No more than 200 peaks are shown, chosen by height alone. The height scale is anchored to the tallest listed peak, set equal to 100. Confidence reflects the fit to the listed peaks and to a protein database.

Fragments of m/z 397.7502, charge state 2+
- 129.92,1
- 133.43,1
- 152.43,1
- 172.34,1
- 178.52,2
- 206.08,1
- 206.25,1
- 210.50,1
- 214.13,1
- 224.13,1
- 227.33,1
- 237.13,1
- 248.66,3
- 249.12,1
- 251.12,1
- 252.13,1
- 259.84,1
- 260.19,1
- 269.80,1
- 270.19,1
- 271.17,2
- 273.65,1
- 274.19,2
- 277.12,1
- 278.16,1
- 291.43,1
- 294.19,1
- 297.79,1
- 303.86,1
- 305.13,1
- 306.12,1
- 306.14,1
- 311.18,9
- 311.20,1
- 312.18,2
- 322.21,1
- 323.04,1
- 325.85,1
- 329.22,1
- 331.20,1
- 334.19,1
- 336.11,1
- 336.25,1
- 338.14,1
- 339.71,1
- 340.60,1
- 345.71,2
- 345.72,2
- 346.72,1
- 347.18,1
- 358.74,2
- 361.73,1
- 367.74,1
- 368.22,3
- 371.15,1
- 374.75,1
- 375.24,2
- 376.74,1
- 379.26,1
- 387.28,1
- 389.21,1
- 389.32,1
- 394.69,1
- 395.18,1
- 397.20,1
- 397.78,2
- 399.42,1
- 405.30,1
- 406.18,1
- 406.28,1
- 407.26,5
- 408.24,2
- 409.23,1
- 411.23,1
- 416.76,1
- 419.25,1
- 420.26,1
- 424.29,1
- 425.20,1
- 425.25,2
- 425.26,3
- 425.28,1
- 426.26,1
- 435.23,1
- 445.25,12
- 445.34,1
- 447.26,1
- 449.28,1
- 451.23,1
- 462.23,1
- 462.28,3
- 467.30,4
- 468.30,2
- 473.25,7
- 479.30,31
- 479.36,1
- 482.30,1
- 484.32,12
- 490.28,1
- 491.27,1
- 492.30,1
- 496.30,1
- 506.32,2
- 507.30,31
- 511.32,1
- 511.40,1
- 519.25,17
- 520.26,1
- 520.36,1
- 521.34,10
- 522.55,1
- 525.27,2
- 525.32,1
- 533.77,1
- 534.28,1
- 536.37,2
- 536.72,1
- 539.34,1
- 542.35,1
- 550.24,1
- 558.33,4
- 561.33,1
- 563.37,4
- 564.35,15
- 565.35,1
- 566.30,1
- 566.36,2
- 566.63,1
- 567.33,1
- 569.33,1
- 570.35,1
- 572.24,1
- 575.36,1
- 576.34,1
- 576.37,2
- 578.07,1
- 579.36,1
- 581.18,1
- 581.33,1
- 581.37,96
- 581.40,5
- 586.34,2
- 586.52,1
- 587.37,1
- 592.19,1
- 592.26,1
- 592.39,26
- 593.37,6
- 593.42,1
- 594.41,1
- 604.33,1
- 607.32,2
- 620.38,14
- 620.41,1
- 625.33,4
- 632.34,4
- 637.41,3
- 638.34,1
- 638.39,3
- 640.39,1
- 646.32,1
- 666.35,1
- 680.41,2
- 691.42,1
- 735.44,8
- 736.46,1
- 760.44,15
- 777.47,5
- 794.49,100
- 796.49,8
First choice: GRPIPVR (leaning, 75%)
Fragment annotation: prec at 794.49, y5 at 581.37, a6 at 592.39, y5-NH3 at 564.35, b6 at 620.38, y4 at 484.32, b3 at 311.18, PIPV internal at 407.26, y4-NH3 at 467.30, y2 at 274.19, y4-NH3 iso1 at 468.30, b2 at 214.13, y5-NH3 iso1 at 565.35

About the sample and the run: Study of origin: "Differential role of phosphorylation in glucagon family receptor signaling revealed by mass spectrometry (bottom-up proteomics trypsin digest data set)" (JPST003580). The specimen is from Homo sapiens. Conditions of this sample: strain: FreeStyle 293-F; material: cells; treatment: vehicle (DMSO); time: 10 min. Digested with trypsin.